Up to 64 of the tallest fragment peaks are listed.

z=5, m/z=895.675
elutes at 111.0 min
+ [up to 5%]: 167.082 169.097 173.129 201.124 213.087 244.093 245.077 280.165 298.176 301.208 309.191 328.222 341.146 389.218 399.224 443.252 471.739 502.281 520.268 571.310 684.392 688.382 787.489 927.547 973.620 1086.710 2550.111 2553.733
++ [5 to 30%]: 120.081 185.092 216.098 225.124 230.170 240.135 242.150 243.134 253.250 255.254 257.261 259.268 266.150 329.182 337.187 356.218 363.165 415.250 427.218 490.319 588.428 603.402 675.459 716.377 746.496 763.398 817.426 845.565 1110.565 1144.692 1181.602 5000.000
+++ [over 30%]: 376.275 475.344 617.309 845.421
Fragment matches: 120.08 (Imm-F), 167.08 (internal-PS-18), 169.10 (internal-PA), 173.13 (internal-SI-28), 185.09 (internal-PS), 201.12 (internal-SI), 216.10 (internal-SQ), 225.12 (internal-IE-18), 230.17 (tag ion), 240.14 (internal-PAA), 242.15 (internal-IQ), 243.13 (internal-IE), 244.09 (internal-EN), 266.15 (internal-PPA), 280.17 (internal-PSI-18), 298.18 (internal-PSI), 301.21 (b1), 329.18 (internal-ISQ), 337.19 (internal-PPAA), 363.17 (internal-SQF), 376.28 (y1), 389.22 (internal-FIQ), 415.25 (b2), 427.22 (internal-PSIE), 475.34 (y2), 502.28 (b3), 571.31 (internal-PSSSVL), 588.43 (y3), 617.31 (b4), 675.46 (y4), 688.38 (a5), 716.38 (b5), 746.50 (y5), 817.43 (a6), 845.42 (b6), 845.57 (y6), 973.62 (y7), 1086.71 (y8), 1110.57 (b9), 1181.60 (b10)
Possible sequences:
1) [TMT6plex]-ANSDVEPPAAPSIEPSSSVLENEESISQFFIQVASLVK[TMT6plex], 90%
Monoisotopic mass: 4473.3209 Da | Matched intensity: 76% | Bond coverage: 16 of 37 | Protein's organism: Pisum sativum

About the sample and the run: Species of origin: Lathyrus oleraceus subsp. oleraceus. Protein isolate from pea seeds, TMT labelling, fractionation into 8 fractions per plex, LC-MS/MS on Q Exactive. Sample conditions: material: seed protein isolate. The proteins were cleaved with trypsin. Acquired on Q Exactive.